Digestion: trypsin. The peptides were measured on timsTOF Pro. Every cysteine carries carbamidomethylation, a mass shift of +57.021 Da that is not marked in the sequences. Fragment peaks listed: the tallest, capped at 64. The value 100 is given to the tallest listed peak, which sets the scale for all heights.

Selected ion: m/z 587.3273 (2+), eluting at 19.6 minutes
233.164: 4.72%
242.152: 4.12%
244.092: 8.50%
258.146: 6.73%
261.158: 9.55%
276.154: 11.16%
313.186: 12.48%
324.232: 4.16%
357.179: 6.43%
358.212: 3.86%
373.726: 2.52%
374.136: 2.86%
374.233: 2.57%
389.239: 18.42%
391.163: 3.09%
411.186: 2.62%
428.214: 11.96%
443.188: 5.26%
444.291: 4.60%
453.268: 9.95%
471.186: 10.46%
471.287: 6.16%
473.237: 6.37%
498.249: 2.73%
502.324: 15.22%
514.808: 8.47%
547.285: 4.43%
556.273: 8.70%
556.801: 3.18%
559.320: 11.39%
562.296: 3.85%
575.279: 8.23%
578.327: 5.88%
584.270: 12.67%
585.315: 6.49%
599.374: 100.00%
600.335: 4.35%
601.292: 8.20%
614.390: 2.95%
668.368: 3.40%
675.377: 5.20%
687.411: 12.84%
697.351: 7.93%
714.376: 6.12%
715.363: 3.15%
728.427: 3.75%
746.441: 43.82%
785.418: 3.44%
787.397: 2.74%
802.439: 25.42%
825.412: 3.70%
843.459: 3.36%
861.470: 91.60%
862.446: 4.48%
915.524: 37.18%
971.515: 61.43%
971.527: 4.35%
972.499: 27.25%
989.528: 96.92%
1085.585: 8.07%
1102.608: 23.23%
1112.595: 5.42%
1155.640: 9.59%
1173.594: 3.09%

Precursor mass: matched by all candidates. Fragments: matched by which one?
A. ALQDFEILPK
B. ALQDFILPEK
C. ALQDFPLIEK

C, that is, ALQDFPLIEK.

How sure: high, 99%
Annotation: 599.374 is y5, 989.528 is y8, 861.470 is y7, 971.515 is y8-H2O, 746.441 is y6, 972.499 is y8-NH3, 1102.608 is y9, 389.239 is y3, 502.324 is y4, 313.186 is b3, 428.214 is b4, 276.154 is y2, 453.268 is int PLIE, 244.092 is int QD, 575.279 is b5, 1085.585 is y9-NH3, 258.146 is y2-H2O, 357.179 is int LQD, 473.237 is int DFPL, 578.327 is precursor-H2O²⁺, 547.285 is a5, 242.152 is int LQ, 358.212 is int FPL, 728.427 is y6-H2O, 785.418 is b7, 843.459 is y7-H2O, 391.163 is int QDF, 411.186 is b4-NH3, 373.726 is y6²⁺